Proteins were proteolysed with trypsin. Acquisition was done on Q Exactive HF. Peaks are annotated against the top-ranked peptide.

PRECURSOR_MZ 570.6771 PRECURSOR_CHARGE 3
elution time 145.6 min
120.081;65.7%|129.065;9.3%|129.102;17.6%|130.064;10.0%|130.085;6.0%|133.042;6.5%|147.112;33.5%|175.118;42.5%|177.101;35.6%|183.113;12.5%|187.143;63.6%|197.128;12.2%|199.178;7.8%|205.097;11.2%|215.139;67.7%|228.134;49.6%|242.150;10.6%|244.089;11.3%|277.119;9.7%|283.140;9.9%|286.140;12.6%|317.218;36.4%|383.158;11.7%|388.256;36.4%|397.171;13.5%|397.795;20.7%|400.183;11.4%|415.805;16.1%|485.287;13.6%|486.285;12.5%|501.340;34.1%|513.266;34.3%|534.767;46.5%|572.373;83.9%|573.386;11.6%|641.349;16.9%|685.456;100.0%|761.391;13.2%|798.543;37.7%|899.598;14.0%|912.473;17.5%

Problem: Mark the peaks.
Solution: y1 +K (147.11), y3 +GL (317.22), y4 +A (388.26), y5 +L (501.34), y6 +A (572.37), y7 +L (685.46), y8 +L (798.54), y9 +T (899.60), b2 +LN (228.13), b5 +EGV (513.27), b9 (912.47), y1-H2O (129.10), y1-NH3 (130.09), b4-NH3 (397.17), int. AG (129.07), int. TL-CO (187.14), int. TL-H2O (197.13), int. TL (215.14), int. LAG (242.15), int. EGV (286.14), int. NEGV (400.18)

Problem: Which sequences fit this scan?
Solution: LNEGVVQATLLALAGLK
Confidence: confident
Alternative assignments: -

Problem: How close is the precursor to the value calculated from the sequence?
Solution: The deviation from the calculated m/z of 570.6769 is +0.4 ppm.

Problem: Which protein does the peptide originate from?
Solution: Porphobilinogen deaminase, chloroplastic (LOC100779132, C6TEP8), residues 207 to 223; number of other genes with the same peptide: 1.